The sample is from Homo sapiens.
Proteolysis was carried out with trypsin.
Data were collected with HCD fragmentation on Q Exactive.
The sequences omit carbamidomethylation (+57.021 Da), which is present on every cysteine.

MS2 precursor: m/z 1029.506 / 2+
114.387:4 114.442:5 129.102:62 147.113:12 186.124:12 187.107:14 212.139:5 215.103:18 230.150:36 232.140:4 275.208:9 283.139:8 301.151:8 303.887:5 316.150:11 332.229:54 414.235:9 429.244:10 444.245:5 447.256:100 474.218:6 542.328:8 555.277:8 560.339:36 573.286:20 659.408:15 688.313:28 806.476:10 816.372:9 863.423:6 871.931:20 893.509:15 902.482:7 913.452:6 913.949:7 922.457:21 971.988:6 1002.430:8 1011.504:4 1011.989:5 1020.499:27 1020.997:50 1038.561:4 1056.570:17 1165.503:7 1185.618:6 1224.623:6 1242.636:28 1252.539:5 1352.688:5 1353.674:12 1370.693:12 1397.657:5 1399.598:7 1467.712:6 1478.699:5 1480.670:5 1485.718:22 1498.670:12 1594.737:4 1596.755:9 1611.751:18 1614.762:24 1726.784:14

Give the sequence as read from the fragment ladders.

Given a precursor m/z of 1029.506 and a charge of 2+, the neutral mass equals 2056.997 Da.

In the y series, reading runs from the C-terminus and begins at water plus a proton (19.018):
y1 147.113: +128.095 = K
y2 275.208: +128.095 = K
y3 332.229: +57.021 = G
y4 447.256: +115.027 = D
y5 560.339: +113.083 = L/I
y6 659.408: +99.069 = V
y7 806.476: +147.068 = F
y8 893.509: +87.033 = S
y9 1056.570: +163.061 = Y
y10 1185.618: +129.048 = E
y11 1242.636: +57.018 = G
y12 1370.693: +128.057 = Q
y13 1485.718: +115.025 = D
y14 1614.762: +129.044 = E
MH+ exceeds the last y ion by 443.24, corresponding to residues not identified by this step

b series, N-terminal residue first, counted from a proton (1.007):
b2 215.103: +214.096 = a gap that may be D + V (this step gives no order)
b3 316.150: +101.047 = T
b4 444.245: +128.095 = K
b5 573.286: +129.041 = E
b6 688.313: +115.027 = D
b7 816.372: +128.059 = Q
b9 1002.430: +186.058 = a gap that may be A + D, or E + G (this step gives no order)
b10 1165.503: +163.073 = Y
b11 1252.539: +87.036 = S
b12 1399.598: +147.059 = F
b13 1498.670: +99.072 = V
b14 1611.751: +113.081 = L/I
b15 1726.784: +115.033 = D
Going from the last b ion to the whole peptide (MH+ minus water): 313.21 = residues not identified by this step

Combined: [214.096 Da]TKEDQGEYSFVLDGKK. These steps give only the mass of each gap. L stands for leucine or isoleucine, which have the same mass.

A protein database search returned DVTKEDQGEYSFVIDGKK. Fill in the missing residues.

214.096: DV, 214.095 by calculation
Calculated mass 2056.995 Da; observed 2056.997 Da.

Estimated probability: 99%
Peak assignments:
147.113 y1 +K
275.208 y2 +K
332.229 y3 +G
447.256 y4 +D
560.339 y5 +I
659.408 y6 +V
806.476 y7 +F
893.509 y8 +S
1056.570 y9 +Y
1185.618 y10 +E
1242.636 y11 +G
1370.693 y12 +Q
1485.718 y13 +D
1614.762 y14 +E
871.931 y15++ +K
922.457 y16++ +T
971.988 y17++ +V
215.103 b2 +DV
316.150 b3 +T
444.245 b4 +K
573.286 b5 +E
688.313 b6 +D
816.372 b7 +Q
1002.430 b9 +GE
1165.503 b10 +Y
1252.539 b11 +S
1399.598 b12 +F
1498.670 b13 +V
1611.751 b14 +I
1726.784 b15 +D
129.102 y1-H2O
429.244 y4-H2O
542.328 y5-H2O
1038.561 y9-H2O
1224.623 y11-H2O
1352.688 y12-H2O
1353.674 y12-NH3
1467.712 y13-H2O
1596.755 y14-H2O
863.423 y15-NH3++
913.452 y16-H2O++
913.949 y16-NH3++
555.277 b5-H2O
1480.670 b13-H2O
1594.737 b14-NH3
187.107 a2
1020.499 precursor-H2O++
1020.997 precursor-NH3++
186.124 int. GK
212.139 int. TK-H2O
230.150 int. TK
301.151 int. DGK
414.235 int. IDGK
474.218 int. TKED